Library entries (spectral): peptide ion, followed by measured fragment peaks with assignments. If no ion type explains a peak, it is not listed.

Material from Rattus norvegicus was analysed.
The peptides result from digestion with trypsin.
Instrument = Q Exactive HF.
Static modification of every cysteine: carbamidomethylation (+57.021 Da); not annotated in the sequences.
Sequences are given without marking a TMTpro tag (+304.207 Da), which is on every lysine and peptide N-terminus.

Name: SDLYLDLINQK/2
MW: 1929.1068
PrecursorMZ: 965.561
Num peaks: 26
136.076 9 immonium Y
305.215 20 tag ion
392.247 10 b1
451.320 37 y1
507.273 30 b2
562.351 4 y2-NH3
579.380 12 y2
620.358 19 b3
676.394 5 y3-NH3
693.422 38 y3
755.425 7 a4
783.421 30 b4
806.508 14 y4
896.507 16 b5
919.589 20 y5
1011.532 60 b6
1034.623 10 y6
1096.620 4 a7
1124.617 35 b7
1147.704 10 y7
1237.702 22 b8
1310.763 6 y8
1351.746 9 b9
1423.849 8 y9
1479.803 6 b10
1930.116 100 parent
Estimated confidence: 0.99